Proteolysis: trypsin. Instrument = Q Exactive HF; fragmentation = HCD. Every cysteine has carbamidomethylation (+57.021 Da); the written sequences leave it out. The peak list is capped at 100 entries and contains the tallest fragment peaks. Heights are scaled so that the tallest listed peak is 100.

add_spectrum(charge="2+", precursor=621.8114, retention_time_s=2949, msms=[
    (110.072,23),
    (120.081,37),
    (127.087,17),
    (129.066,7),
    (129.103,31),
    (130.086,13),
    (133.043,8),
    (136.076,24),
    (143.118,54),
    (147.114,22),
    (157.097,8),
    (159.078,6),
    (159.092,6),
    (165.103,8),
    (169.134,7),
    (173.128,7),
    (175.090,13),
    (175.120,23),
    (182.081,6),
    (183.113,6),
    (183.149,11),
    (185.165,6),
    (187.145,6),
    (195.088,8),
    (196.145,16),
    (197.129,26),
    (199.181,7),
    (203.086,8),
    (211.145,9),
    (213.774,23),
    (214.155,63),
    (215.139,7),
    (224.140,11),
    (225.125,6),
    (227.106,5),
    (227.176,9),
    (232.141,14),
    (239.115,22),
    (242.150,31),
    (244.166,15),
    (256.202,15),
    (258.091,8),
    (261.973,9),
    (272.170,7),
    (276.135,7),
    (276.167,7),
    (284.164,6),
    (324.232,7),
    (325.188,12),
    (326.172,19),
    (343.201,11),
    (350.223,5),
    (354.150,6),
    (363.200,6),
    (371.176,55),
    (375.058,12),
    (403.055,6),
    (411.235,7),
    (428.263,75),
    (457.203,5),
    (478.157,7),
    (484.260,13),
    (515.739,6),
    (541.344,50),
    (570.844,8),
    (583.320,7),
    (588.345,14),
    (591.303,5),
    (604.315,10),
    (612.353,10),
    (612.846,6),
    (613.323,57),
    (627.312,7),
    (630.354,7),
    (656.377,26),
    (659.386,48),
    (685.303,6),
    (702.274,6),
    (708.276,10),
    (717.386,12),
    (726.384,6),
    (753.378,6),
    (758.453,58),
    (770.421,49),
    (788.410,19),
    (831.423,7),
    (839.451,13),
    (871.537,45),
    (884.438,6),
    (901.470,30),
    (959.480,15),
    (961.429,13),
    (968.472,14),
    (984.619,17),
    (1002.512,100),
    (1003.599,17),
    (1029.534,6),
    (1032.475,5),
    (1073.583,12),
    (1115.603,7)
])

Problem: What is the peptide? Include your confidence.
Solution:
* [Gln->pyro-Glu]-QITM[Oxidation]NDLPVGR (confident, 99%)

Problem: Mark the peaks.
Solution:
mz,ion
428.263,y4
541.344,y5
770.421,y7
656.377,y6
197.129,a2
175.120,y1
326.172,b3
232.141,y2
411.235,y4-NH3
702.274,b6
753.378,y7-NH3
225.125,b2

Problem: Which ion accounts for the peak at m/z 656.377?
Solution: m/z 656.377 is identified as y6, representing the last 6 residues (DLPVGR), charge 1+.

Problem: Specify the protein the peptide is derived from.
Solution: thioredoxin-dependent peroxiredoxin (prdx4, A3KP44), residues 202 to 212.